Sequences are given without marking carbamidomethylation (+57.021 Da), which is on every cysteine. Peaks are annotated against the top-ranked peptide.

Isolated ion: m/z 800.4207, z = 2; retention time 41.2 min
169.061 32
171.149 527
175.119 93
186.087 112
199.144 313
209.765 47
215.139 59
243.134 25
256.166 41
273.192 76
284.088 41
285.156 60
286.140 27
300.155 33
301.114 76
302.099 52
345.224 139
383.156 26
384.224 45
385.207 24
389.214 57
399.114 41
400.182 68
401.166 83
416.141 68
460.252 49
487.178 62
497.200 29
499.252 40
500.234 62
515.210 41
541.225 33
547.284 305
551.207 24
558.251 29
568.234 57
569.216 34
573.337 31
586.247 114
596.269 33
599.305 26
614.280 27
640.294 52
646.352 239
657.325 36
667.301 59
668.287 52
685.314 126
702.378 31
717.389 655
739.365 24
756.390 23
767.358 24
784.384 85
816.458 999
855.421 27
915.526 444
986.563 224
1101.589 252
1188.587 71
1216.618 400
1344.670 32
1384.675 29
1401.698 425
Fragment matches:
171.149 a2
175.119 y1
186.087 internal GQ
199.144 b2
256.166 b3
285.156 internal VGQ
286.140 internal DAV
301.114 internal GQD
302.099 internal DDA
345.224 y3
384.224 b4
385.207 internal DAVV
400.182 internal VGQD
401.166 internal DDAV
416.141 internal GQDD
460.252 y4
499.252 b5
547.284 y5
596.269 b6-H2O
614.280 b6
646.352 y6
657.325 a7
667.301 b7-H2O
668.287 b7-NH3
685.314 b7
717.389 y7
756.390 a8
767.358 b8-NH3
784.384 b8
816.458 y8
915.526 y9
986.563 y10
1101.589 y11
1216.618 y12
1344.670 y13
1384.675 y14-NH3
1401.698 y14
Leading candidate: VVGQDDAVVAVSDAVR
Estimated probability: 99%
PTMs: none | Elemental formula: C67H114N20O25 | Mass error: +0.3 ppm | Explained intensity: 84% | Cleavages seen: 13 of 15 | Source protein: ATP-dependent Clp protease ATP-binding subunit (clpC2, Q0K1F3) | Protein positions: 597-612 | Taxon: Cupriavidus necator | Neutral mass: 1598.827 Da | Stretches of unproven order: A14-V15

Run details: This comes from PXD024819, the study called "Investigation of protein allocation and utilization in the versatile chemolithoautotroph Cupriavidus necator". The sample was sourced from Cupriavidus necator H16. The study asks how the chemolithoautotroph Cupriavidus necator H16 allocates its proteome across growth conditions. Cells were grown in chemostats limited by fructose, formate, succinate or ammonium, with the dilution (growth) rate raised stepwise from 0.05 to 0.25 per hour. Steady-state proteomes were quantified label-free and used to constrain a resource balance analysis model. Sample conditions: strain: H16 (DSM 428); genome: GCA_000009285.2; material: whole cells; setting: chemostat steady state; medium: minimal medium, ammonium limitation (fructose carbon source); dilution rate: 0.25 per hour. The digestion used trypsin. Setup: Q Exactive HF, HCD.